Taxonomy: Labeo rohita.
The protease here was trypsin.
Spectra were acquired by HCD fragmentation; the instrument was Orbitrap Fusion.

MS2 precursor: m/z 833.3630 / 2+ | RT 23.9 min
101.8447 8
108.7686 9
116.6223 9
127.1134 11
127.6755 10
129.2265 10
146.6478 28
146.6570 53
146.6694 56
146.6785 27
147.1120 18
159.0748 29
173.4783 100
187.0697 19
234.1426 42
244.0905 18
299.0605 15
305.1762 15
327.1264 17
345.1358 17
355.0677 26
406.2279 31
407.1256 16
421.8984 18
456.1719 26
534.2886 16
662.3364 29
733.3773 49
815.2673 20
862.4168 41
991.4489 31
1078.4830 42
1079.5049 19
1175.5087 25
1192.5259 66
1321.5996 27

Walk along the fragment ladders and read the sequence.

Precursor: m/z 833.3630; charge: 2+; neutral mass: 1664.711 Da.

Reading from the C-terminal end, the y series starts at water plus a proton (19.018):
y1 147.1120: +128.0942 = K
y2 234.1426: +87.0306 = S
y3 305.1762: +71.0336 = A
y4 406.2279: +101.0517 = T
y5 534.2886: +128.0607 = Q
y6 662.3364: +128.0478 = Q
y7 733.3773: +71.0409 = A
y8 862.4168: +129.0395 = E
y9 991.4489: +129.0321 = E
y10 1078.4830: +87.0341 = S
y11 1192.5259: +114.0429 = N
Mass difference, last y ion to MH+: 473.19 = an unassigned stretch

b fragments, read from the N-terminus, starting with one proton (1.007):
b? 187.0697: +186.0624 = a mass that would fit W, or A + D, or E + G
b? 244.0905: +57.0208 = G
b? 345.1358: +101.0453 = T

The complement of y 1192.5259 lies 129.06 from b 345.1358: E

The steps fix [186.0624]GTENSEEAQQTASK, where a mass stands for residues that they leave open.

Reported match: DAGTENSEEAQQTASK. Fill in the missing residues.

DA weighs 186.064, for the gap of 186.0624.
Its calculated mass is 1664.713 Da, and the precursor gives 1664.711.

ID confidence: firm, 99%
Peak identities: y1 (147.1120); a2 (159.0748); b2 (187.0697); y2 (234.1426); b3 (244.0905); y3 (305.1762); b4-H2O (327.1264); b4 (345.1358); y4 (406.2279); b5-H2O (456.1719); y5 (534.2886); y6 (662.3364); y7 (733.3773); y8 (862.4168); y9 (991.4489); y10 (1078.4830); y11-NH3 (1175.5087); y11 (1192.5259); y12 (1321.5996)